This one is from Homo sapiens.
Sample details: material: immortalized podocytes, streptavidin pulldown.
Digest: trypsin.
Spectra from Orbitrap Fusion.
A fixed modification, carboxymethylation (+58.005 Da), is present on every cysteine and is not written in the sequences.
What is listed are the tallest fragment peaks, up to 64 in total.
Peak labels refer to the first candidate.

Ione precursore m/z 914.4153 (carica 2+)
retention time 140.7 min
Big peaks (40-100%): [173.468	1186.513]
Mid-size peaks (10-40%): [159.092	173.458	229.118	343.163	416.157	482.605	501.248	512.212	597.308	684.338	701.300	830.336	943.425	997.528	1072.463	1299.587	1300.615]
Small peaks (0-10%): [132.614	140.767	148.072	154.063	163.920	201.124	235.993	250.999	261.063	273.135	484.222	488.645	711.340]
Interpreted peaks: 701.300 (y5), 830.336 (y6), 943.425 (y7), 1072.463 (y8), 1186.513 (y9), 1299.587 (y10), 229.118 (b2), 343.163 (b3), 512.212 (b4-NH3), 201.124 (a2), 416.157 (int(DNW)), 159.092 (Imm-W)
Best match: LDNWLNELETYCTR (0.99)
PTMs: only the fixed ones
Elemental formula: C79H118N20O28S
Error: +0.8 ppm
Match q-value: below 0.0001
Protein match: Ras-related protein Rab-18 (RAB18, Q9NP72)
Protein positions: 99-112
Protein's organism: Homo sapiens
Neutral mass: 1826.816 Da